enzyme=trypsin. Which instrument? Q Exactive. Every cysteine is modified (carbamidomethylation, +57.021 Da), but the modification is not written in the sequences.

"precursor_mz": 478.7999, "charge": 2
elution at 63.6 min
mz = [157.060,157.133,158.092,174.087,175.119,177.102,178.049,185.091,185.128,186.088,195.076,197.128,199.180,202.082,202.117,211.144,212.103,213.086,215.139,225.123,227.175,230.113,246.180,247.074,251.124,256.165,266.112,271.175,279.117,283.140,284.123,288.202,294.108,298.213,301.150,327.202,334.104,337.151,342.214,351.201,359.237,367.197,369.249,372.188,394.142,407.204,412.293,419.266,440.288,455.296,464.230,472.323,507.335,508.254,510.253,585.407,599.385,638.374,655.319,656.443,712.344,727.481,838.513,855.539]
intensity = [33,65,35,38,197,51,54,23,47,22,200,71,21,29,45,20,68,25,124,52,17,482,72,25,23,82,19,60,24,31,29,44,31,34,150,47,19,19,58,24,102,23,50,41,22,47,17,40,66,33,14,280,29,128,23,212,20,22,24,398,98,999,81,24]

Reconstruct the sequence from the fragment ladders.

Precursor record: m/z 478.7999 | charge 2+ | neutral mass 955.585 Da.

y series, reading in from the C-terminus, initial value water plus a proton (19.018):
y1 175.119: +156.101 = R
y2 288.202: +113.083 = L/I
y3 359.237: +71.035 = A
y4 472.323: +113.086 = L/I
y5 585.407: +113.084 = L/I
y6 656.443: +71.036 = A
y7 727.481: +71.038 = A
y8 855.539: +128.058 = Q
Subtract the last y ion from the whole peptide (MH+): 101.05 = T

b ladder, read from the N-terminal end, beginning with a proton (1.007):
b2 230.113: +229.106 = a mass that would fit Q + T
b3 301.150: +71.037 = A
b4 372.188: +71.038 = A

TQAAILAIR is the matched peptide, and its calculated mass is 955.581 Da. The steps do not tell L from I, so the letters chosen there are not shown by the ladders.

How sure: 99%
Peaks accounted for: y1 = 175.12 | y2 = 288.20 | y3 = 359.24 | y4 = 472.32 | y5 = 585.41 | y6 = 656.44 | y7 = 727.48 | y8 = 855.54 | b2 = 230.11 | b3 = 301.15 | b4 = 372.19 | y1-NH3 = 158.09 | y2-NH3 = 271.18 | y3-NH3 = 342.21 | y4-NH3 = 455.30 | y8-NH3 = 838.51 | b2-H2O = 212.10 | b2-NH3 = 213.09 | b3-H2O = 283.14 | b3-NH3 = 284.12 | a2 = 202.12 | internal-AI-CO = 157.13 | internal-AI = 185.13 | internal-IL-CO = 199.18 | internal-IL = 227.18 | internal-AAI = 256.17 | internal-AIL = 298.21 | internal-AAIL = 369.25